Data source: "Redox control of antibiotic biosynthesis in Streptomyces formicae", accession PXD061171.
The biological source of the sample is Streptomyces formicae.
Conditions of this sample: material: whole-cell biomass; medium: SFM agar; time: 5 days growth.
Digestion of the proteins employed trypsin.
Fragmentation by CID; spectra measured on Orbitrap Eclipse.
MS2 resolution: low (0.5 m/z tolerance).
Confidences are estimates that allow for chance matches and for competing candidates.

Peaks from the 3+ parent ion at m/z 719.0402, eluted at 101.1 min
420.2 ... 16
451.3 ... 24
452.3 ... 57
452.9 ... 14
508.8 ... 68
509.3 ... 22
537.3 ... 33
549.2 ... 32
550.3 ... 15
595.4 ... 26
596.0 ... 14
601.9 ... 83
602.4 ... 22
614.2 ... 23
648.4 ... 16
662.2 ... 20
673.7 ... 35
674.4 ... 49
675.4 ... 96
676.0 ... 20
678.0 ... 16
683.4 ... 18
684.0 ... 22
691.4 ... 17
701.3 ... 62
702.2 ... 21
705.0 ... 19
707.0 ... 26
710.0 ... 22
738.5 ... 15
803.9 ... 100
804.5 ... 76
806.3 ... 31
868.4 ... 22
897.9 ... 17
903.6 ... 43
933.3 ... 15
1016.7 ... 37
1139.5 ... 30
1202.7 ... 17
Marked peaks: [(420.2, "y4"), (549.2, "y5"), (662.2, "y6"), (806.3, "y8"), (1139.5, "y11"), (691.4, "b4"), (804.5, "b5"), (903.6, "b6"), (452.3, "b6++"), (1016.7, "b7"), (1202.7, "b9"), (601.9, "b9++"), (675.4, "b10++"), (803.9, "b13++"), (868.4, "b14++"), (933.3, "b15++"), (701.3, "y7-H2O"), (710.0, "b11-H2O++"), (738.5, "b12-H2O++"), (550.3, "y5 isotope"), (702.2, "y7-H2O isotope")]
ID: [TMTpro]-EIGSIVLGEFSGIEEGQS
Match probability: 99%
Modifications: a TMTpro tag on the N-terminus
Molecular formula: C88[13C]7H152N20[15N]2O34
Calculated mass: 2154.1017 Da
Mass error: -1.4 ppm
Matched intensity: 63%
Backbone bonds with an ion: 10 of 17
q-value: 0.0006
Protein: ATP synthase subunit alpha (atpA, A0A291QG55)
Position in protein: 74-91
Species: Streptomyces formicae
Termini: one end was not made by the enzyme
Order not shown by the fragments: E1-S4, G8-E9, S11-G12, G16-S18